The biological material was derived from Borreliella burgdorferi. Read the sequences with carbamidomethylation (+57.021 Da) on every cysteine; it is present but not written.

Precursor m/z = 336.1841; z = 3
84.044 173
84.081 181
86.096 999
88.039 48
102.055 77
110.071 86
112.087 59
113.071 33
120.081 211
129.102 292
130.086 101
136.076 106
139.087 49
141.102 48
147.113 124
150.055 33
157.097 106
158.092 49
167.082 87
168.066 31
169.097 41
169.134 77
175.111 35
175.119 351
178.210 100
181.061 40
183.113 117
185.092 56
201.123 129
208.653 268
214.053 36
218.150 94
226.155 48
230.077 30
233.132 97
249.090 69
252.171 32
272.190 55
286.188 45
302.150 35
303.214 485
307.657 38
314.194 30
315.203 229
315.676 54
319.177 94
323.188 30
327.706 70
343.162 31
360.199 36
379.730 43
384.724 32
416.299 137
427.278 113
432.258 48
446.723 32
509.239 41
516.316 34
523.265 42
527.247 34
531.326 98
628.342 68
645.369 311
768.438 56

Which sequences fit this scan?
TM[+15.9949]INDIKR
Match confidence: very high, 99%

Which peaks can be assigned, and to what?
175.119 y1; 303.214 y2; 416.299 y3; 208.653 y3^2+; 531.326 y4; 645.369 y5; 323.188 y5^2+; 379.730 y6^2+; 249.090 b2; 158.092 y1-NH3; 286.188 y2-NH3; 628.342 y5-NH3; 185.092 b2-CH4SO; 527.247 b5-CH4SO; 230.077 ND internal; 343.162 IND internal; 84.081 imm. K-NH3; 86.096 imm. L/I; 88.039 imm. D; 112.087 imm. R-NH3